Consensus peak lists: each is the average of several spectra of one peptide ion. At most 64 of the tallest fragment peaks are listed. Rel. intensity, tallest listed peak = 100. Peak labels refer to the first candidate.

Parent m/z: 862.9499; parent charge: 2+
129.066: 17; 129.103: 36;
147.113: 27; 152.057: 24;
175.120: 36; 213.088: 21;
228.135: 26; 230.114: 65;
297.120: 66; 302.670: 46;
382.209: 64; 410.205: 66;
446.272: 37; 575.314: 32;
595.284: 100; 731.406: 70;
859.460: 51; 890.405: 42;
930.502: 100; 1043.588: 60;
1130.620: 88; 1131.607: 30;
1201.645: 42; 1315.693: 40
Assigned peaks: 175.120 is y1 +R, 446.272 is y4 +ASL, 575.314 is y5 +E, 731.406 is y7 +GV, 859.460 is y8 +Q, 930.502 is y9 +A, 1043.588 is y10 +L, 1130.620 is y11 +S, 1201.645 is y12 +A, 1315.693 is y13 +N, 297.120 is b3 +Q[Gln->pyro-Glu]NA, 410.205 is b4 +I, 595.284 is b6 +NA, 382.209 is a4, 228.135 is internal-IN, 1131.607 is y11 isotope
Putative IDs: {"Q[Gln->pyro-Glu]NAINASLAQGVEASLR": "99%"}
Modified residues: cyclisation to pyroglutamate on Q1
Chemical formula: C72H121N23O26
Intensity explained: 77%
Cleavages seen: 11 of 16

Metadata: The sample was taken from Escherichia coli. Which fragmentation method? HCD.